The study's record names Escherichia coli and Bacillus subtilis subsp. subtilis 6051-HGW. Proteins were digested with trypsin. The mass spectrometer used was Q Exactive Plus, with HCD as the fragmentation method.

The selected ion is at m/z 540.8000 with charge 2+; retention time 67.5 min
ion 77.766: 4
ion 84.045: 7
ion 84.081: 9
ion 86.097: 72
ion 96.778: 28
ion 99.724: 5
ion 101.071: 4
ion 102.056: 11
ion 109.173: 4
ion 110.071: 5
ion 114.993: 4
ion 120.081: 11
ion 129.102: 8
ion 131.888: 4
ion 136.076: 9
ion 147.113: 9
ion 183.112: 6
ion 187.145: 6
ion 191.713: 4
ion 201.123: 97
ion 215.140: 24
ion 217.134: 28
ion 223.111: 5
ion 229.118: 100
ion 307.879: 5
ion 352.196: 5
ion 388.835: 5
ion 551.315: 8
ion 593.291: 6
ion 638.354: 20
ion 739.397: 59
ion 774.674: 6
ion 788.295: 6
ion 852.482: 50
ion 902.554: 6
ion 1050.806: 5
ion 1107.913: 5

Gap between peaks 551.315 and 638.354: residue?
The residue matching the gap of 87.039 is serine (S), residue mass 87.032.

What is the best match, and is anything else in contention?
1. VEITSSGFIK	0.99

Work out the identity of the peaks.
147.11 -> y1 +K | 551.32 -> y5 | 638.35 -> y6 +S | 739.40 -> y7 +T | 852.48 -> y8 +I | 229.12 -> b2 +VE | 129.10 -> y1-H2O | 201.12 -> a2 | 187.15 -> internal IT-CO | 215.14 -> internal IT | 84.05 -> imm. E-H2O | 84.08 -> imm. K-NH3 | 86.10 -> imm. L/I | 102.06 -> imm. E | 120.08 -> imm. F

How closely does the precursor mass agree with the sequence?
Computed m/z 540.8004, giving -0.8 ppm error.

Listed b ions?
b2.

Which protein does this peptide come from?
Putative aminopeptidase YhfE (yhfE, O07603, Bacillus subtilis), residues 171 to 180.

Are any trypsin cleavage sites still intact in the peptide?
Missed cleavages: none.